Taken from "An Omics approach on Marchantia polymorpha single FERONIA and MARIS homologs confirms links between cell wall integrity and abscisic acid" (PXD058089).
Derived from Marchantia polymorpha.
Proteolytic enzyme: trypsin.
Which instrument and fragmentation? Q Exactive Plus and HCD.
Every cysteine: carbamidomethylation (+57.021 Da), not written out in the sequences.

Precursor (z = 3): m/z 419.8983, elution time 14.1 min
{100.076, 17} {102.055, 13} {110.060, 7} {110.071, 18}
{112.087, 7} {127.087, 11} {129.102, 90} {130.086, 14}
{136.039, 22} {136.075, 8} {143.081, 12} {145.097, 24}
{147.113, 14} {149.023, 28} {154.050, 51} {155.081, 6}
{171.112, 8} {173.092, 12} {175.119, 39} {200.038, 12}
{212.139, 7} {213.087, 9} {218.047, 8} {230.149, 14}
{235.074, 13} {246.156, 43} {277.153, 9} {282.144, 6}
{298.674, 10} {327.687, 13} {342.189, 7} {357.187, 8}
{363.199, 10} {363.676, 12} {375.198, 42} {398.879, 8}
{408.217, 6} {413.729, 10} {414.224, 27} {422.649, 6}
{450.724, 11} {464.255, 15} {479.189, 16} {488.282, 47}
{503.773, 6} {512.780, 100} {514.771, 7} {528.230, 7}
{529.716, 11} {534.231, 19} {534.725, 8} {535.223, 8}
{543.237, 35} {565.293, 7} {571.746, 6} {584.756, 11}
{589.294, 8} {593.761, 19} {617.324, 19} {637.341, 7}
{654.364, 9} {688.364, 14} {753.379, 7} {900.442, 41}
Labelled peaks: 175.119 y1, 246.156 y2, 375.198 y3, 488.282 y4, 617.324 y5, 688.364 y6, 900.442 y8, 450.724 y8²⁺, 514.771 y9²⁺, 565.293 y10²⁺, 230.149 b2, 357.187 y3-H2O, 212.139 b2-H2O, 171.112 b3-NH3²⁺, 277.153 b5-NH3²⁺, 753.379 b7-NH3, 414.224 precursor-NH3³⁺, 102.055 imm(E), 112.087 imm(R-NH3)
Sequence: KTKPDAELEAR (confidence 99%)
Modified residues: none
Formula: C53H92N16O19
Theoretical neutral mass: 1256.6725 Da
Backbone bonds with an ion: 9 of 10
Protein: Uncharacterized protein (AXG93_1712s1150, A0A176VYW6)
Residues whose order the peaks leave open: P4-D5